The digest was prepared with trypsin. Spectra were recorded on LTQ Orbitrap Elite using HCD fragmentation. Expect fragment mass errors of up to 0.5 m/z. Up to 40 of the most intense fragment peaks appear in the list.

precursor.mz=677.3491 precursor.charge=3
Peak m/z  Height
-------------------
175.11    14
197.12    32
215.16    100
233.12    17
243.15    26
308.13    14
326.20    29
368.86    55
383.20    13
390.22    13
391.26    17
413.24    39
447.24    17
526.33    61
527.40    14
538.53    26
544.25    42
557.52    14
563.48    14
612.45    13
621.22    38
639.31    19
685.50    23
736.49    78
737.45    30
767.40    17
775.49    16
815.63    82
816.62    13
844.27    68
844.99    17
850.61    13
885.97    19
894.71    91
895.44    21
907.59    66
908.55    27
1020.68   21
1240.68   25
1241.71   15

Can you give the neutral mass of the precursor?
It is 2029.025 Da, since (m/z − 1.00728) × 3 gives that value.

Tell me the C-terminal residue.
Arginine, written R.

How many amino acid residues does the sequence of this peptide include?
Peptide length = 18 residues.

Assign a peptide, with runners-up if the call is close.
  EITGPYEGYIGNPIITHR	0.99

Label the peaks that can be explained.
y1 +R 175.11 | y3 +TH 413.24 | y4 +I 526.33 | y5 +I 639.31 | y6 +P 736.49 | y6++ 368.86 | y7 +N 850.61 | y8 +G 907.59 | y9 +I 1020.68 | y11 +GY 1240.68 | y11++ 621.22 | y12++ +E 685.50 | y14++ +PY 815.63 | y14+++ 544.25 | y15++ +G 844.27 | y16++ +T 894.71 | b2 +EI 243.15 | b3-H2O 326.20 | b4-H2O 383.20 | a2 215.16 | y4 isotope 527.40 | y6 isotope 737.45 | y8 isotope 908.55 | y11 isotope 1241.71

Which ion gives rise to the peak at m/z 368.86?
m/z 368.86 = y6++; the last 6 residues (PIITHR), charge 2+.